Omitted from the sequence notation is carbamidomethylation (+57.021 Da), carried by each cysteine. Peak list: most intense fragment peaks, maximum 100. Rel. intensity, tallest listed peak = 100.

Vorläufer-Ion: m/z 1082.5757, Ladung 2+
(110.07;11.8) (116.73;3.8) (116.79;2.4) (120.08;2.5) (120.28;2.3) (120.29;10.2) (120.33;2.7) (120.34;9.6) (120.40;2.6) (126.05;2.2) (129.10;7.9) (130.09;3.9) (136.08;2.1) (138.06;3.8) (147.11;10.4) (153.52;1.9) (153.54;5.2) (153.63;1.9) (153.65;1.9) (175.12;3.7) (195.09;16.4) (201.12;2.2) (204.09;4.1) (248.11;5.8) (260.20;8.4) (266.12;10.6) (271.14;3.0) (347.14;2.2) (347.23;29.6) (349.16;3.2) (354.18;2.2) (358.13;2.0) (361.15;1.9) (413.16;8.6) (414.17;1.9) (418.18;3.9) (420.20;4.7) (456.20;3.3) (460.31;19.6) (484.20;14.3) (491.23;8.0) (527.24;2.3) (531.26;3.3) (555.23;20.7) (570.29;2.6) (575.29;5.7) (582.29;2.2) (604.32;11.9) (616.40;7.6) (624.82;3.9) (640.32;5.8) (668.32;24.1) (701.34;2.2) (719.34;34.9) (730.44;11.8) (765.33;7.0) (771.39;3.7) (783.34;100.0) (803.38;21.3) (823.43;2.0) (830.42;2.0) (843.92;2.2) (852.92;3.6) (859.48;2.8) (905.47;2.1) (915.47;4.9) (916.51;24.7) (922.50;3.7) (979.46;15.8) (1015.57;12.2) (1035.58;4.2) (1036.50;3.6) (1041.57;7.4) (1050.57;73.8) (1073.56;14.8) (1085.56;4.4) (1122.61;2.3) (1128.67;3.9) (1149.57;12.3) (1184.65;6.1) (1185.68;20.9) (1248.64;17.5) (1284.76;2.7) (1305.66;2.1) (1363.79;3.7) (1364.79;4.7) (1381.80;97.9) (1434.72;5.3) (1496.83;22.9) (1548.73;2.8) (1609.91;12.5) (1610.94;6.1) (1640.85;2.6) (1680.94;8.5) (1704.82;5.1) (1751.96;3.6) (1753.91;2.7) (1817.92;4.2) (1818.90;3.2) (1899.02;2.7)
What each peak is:
147.11,y1
260.20,y2
347.23,y3
460.31,y4
616.40,y6
730.44,y7
859.48,y8
916.51,y9
1015.57,y10
1128.67,y11
1185.68,y12
1284.76,y13
1381.80,y14
1496.83,y15
1609.91,y16
1680.94,y17
1899.02,y19
195.09,b2
266.12,b3
413.16,b4
484.20,b5
555.23,b6
668.32,b7
783.34,b8
979.46,b10
1149.57,b12
575.29,b12++
1248.64,b13
624.82,b13++
1305.66,b14
1548.73,b16
803.38,b17++
1704.82,b18
852.92,b18++
1817.92,b19
129.10,y1-H2O
130.09,y1-NH3
1363.79,y14-H2O
248.11,b3-H2O
349.16,b4-CH4SO
420.20,b5-CH4SO
491.23,b6-CH4SO
604.32,b7-CH4SO
719.34,b8-CH4SO
765.33,b8-H2O
915.47,b10-CH4SO
843.92,b18-H2O++
1753.91,b19-CH4SO
456.20,a5
527.24,a6
640.32,a7
1050.57,p-CH4SO++
1073.56,p-H2O++
201.12,int IS
271.14,int NGV
347.14,int GAM[+15.9949]A
358.13,int GENG
361.15,int AM[+15.9949]AA
110.07,Imm-H
1364.79,y14-H2O 13C
Call: HGAM[+15.9949]AALDPVGLVGENGVISLK (confidence 0.99)
Modifications: oxidation on M4
Chemical formula: C94H158N26O30S
Matched intensity: 85%
Backbone bonds with an ion: 20 of 21

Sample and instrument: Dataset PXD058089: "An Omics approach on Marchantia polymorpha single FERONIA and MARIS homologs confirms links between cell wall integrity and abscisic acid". Species of origin: Marchantia polymorpha. Recorded for this sample: run type: fraction series; material: thallus with rhizoids; pooled conditions: Tak-1, Tak-2, Mpfer-1, Mpmri-1; extract: strong cation exchange fractionation; fraction: SCX fraction 8. Proteins were proteolysed with trypsin. MS/MS on Q Exactive Plus, fragmentation by HCD.